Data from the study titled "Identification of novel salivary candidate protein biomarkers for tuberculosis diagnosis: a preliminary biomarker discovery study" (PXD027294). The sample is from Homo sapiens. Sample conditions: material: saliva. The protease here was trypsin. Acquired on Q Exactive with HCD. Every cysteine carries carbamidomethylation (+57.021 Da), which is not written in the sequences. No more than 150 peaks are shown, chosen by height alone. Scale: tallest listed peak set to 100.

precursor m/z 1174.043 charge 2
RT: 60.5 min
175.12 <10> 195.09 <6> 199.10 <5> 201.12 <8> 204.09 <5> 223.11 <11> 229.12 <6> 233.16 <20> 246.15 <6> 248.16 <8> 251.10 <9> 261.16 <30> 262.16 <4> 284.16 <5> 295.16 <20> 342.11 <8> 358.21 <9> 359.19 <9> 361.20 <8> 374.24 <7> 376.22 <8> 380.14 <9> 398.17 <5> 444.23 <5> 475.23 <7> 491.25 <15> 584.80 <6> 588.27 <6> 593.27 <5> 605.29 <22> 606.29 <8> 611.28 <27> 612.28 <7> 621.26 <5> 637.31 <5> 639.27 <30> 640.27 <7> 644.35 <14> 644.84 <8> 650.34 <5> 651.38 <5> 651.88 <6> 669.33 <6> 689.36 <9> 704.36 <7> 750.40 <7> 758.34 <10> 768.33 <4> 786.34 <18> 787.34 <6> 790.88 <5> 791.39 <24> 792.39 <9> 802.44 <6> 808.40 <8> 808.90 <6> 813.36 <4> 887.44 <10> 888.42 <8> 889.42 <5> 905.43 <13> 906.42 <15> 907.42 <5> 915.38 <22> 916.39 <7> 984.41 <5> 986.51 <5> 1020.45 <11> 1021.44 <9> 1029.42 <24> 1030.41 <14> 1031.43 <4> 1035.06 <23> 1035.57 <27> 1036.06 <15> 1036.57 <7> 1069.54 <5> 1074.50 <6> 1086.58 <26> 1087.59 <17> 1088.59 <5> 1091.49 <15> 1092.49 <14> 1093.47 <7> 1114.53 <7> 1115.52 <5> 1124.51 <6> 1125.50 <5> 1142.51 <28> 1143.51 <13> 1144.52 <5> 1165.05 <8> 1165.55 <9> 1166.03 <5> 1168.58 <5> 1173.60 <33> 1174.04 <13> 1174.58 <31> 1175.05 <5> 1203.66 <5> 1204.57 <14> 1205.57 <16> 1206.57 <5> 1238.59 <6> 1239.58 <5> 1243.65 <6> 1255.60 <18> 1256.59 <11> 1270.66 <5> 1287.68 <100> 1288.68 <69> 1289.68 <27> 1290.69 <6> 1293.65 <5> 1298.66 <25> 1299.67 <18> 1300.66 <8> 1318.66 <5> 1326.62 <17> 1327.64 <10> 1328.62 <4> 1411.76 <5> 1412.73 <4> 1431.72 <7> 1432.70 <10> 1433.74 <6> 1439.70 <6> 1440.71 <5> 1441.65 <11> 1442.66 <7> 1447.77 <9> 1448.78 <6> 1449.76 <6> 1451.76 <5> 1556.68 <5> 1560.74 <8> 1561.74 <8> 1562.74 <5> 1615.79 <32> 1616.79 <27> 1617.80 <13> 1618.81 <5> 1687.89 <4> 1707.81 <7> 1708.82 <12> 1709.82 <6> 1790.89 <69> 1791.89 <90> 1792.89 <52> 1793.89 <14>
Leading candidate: DLTDGHFENILADNSVNDQTK via the M+1 peak 90%
Calculated monoisotopic mass: 2345.0771 Da | Matched intensity: 30% | Cleavages seen: 15 of 20 | Organism: Homo sapiens | Measured neutral mass: 2346.071 Da (M+1 peak)
Ions assigned: y2 248.16; y3 376.22; y4 491.25; y5 605.29; y6 704.36; y7 791.39; y8 905.43; y9 1020.45; y10 1091.49; y11 1204.57; y14 1560.74; y15 1707.81; b2 229.12; b6 639.27; b7 786.34; b8 915.38; b9 1029.42; b10 1142.51; b11 1255.60; b12 1326.62; b13 1441.65; y3-H2O 358.21; y3-NH3 359.19; y5-NH3 588.27; b6-H2O 621.26; b7-H2O 768.33; b10-H2O 1124.51; b15-NH3(2+) 813.36; a2 201.12; a6 611.28; y5 iso1 606.29; a6 iso1 612.28; b6 iso1 640.27; b7 iso1 787.34; y7 iso1 792.39; b8 iso1 916.39; y10 iso1 1092.49; b10-H2O iso1 1125.50; b10 iso1 1143.51; b10 iso2 1144.52; y11 iso1 1205.57; y11 iso2 1206.57; b11 iso1 1256.59; b13 iso1 1442.66; y14 iso1 1561.74; y14 iso2 1562.74; y15 iso1 1708.82; y15 iso2 1709.82